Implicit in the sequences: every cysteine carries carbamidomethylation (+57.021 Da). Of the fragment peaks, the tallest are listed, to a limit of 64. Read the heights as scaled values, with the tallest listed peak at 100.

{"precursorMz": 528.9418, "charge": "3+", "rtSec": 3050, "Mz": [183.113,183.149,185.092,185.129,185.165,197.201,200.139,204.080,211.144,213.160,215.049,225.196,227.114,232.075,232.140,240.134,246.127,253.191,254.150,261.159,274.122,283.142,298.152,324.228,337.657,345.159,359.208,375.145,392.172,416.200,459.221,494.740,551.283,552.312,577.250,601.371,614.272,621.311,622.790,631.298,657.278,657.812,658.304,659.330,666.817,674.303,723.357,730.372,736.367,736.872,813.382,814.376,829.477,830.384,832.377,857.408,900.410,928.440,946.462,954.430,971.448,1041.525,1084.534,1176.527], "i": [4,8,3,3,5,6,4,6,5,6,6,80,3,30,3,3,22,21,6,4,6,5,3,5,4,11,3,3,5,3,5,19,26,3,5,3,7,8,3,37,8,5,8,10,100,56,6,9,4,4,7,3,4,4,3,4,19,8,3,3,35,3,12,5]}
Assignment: [+26.0157]-LLACIASRPGQCGR (prob. 0.85)
Calculated mass: 1583.8025 Da | Precursor mass error: +0.7 ppm | Intensity explained: 77% | Bond coverage: 10 of 13 | Protein's organism: Homo sapiens | Order not shown by the fragments: S7-R8, G10-Q11, G13-R14
Fragment annotation: y12^2 666.817, a2 225.196, y6 674.303, y11^2 631.298, y9-NH3 971.448, AC internal 232.075, y10^2 551.283, CI-CO internal 246.127, b2 253.191, y8-NH3 900.410, y9^2 494.740, y10-NH3 1084.534, LAC internal 345.159, y12-NH3^2 658.304, y6-NH3 657.278, y7-NH3 813.382, CI internal 274.122, y13^2 723.357, AC-CO internal 204.080, y8^2 459.221, PGQ internal 283.142, y12-H2O^2 657.812, y5 577.250, b3 324.228, y3 392.172, y6^2 337.657, y11-NH3^2 622.790, LA internal 185.129, y2 232.140, y3-NH3 375.145

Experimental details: Digestion was done with trypsin. Precursors were fragmented using HCD; instrument: Q Exactive.